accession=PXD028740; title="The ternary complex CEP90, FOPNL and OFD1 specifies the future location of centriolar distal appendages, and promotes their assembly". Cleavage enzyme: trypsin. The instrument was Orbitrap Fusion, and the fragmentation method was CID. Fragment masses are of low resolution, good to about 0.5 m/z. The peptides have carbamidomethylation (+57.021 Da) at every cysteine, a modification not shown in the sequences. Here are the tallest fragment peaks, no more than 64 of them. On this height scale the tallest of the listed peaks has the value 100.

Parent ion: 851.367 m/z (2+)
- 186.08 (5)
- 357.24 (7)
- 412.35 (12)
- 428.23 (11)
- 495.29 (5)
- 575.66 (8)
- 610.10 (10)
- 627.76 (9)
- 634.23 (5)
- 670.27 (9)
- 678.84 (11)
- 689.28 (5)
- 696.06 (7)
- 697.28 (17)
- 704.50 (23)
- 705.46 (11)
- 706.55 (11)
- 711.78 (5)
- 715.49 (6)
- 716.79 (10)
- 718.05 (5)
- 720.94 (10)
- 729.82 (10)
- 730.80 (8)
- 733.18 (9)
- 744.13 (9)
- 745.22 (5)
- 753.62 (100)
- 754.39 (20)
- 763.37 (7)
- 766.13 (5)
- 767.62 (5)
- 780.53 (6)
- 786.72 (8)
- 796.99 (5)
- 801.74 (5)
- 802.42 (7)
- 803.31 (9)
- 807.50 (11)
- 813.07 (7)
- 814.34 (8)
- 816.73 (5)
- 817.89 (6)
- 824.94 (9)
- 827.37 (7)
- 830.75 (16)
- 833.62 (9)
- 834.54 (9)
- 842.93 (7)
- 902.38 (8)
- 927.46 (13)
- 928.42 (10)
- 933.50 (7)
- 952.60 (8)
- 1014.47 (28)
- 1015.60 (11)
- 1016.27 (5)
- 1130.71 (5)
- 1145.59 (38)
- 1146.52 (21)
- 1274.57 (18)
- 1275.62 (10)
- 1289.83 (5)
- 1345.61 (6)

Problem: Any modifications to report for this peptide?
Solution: No modification to report.

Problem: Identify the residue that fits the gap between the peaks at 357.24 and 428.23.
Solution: Difference 70.99, in line with alanine (A) (residue mass 71.04).

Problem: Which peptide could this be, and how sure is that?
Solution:
1) IENAEMSTESYDQGK | 99%

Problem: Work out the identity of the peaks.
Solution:
y6	697.28
y8	927.46
y9	1014.47
y10	1145.59
y11	1274.57
y12	1345.61
b3	357.24
b4	428.23
y2-H2O	186.08
b6-H2O	670.27
y8 13C	928.42
y9 13C	1015.60
y10 13C	1146.52
y11 13C	1275.62